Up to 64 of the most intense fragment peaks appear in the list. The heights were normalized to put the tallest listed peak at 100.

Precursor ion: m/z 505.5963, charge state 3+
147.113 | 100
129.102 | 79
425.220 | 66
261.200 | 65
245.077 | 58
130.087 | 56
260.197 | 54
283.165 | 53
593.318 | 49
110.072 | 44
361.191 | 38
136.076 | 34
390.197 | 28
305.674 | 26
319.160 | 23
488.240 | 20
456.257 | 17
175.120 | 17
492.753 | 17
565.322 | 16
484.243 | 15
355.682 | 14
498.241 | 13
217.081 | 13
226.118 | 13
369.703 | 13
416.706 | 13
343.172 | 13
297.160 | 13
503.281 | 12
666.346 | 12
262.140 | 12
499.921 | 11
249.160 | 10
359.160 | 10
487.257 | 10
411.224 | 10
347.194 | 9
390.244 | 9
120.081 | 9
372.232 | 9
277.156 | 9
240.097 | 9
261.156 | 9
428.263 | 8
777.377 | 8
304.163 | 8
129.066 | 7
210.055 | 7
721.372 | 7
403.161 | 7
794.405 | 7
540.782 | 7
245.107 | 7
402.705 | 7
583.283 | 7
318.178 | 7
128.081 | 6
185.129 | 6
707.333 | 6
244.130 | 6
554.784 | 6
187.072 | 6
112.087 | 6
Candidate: GRELHQQYLAGDK
Estimated probability: 99%
Modified residues: none | Theoretical neutral mass: 1513.7637 Da | Intensity explained: 58% | Bond coverage: 10 of 12 | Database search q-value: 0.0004 | Protein's organism: Caenorhabditis elegans | Order not fixed by the main ion series: G1-E3
What each peak is:
147.113 | 100 = y1
129.102 | 79 = y1-H2O
425.220 | 66 = b7^2
261.200 | 65 = n/a
245.077 | 58 = n/a
130.087 | 56 = y1-NH3
260.197 | 54 = n/a
283.165 | 53 = n/a
593.318 | 49 = b5
110.072 | 44 = Imm-H
361.191 | 38 = b6^2
136.076 | 34 = Imm-Y
390.197 | 28 = y4
305.674 | 26 = n/a
319.160 | 23 = y3
488.240 | 20 = n/a
456.257 | 17 = b4
175.120 | 17 = n/a
492.753 | 17 = n/a
565.322 | 16 = a5
484.243 | 15 = n/a
355.682 | 14 = n/a
498.241 | 13 = b8-NH3^2
217.081 | 13 = n/a
226.118 | 13 = n/a
369.703 | 13 = n/a
416.706 | 13 = b7-NH3^2
343.172 | 13 = b3
297.160 | 13 = b5^2
503.281 | 12 = y5
666.346 | 12 = y6
262.140 | 12 = y2
499.921 | 11 = prec-NH3^3
249.160 | 10 = int YL-CO
359.160 | 10 = n/a
487.257 | 10 = n/a
411.224 | 10 = n/a
347.194 | 9 = n/a
390.244 | 9 = n/a
120.081 | 9 = n/a
372.232 | 9 = n/a
277.156 | 9 = int YL
240.097 | 9 = n/a
261.156 | 9 = n/a
428.263 | 8 = a4
777.377 | 8 = y7-NH3
304.163 | 8 = n/a
129.066 | 7 = int AG
210.055 | 7 = n/a
721.372 | 7 = b6
403.161 | 7 = n/a
794.405 | 7 = y7
540.782 | 7 = n/a
245.107 | 7 = n/a
402.705 | 7 = n/a
583.283 | 7 = n/a
318.178 | 7 = n/a
128.081 | 6 = n/a
185.129 | 6 = int LA
707.333 | 6 = n/a
244.130 | 6 = y2-H2O
554.784 | 6 = b9-NH3^2
187.072 | 6 = n/a
112.087 | 6 = Imm-R-NH3

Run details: Organisms in this study: Caenorhabditis elegans and Homo sapiens. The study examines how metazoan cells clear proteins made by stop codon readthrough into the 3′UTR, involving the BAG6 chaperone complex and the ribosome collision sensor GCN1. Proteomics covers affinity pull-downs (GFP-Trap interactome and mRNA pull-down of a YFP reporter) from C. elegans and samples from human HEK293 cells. Proteins were cut into peptides with trypsin. Fragmentation: HCD; instrument: Q Exactive HF.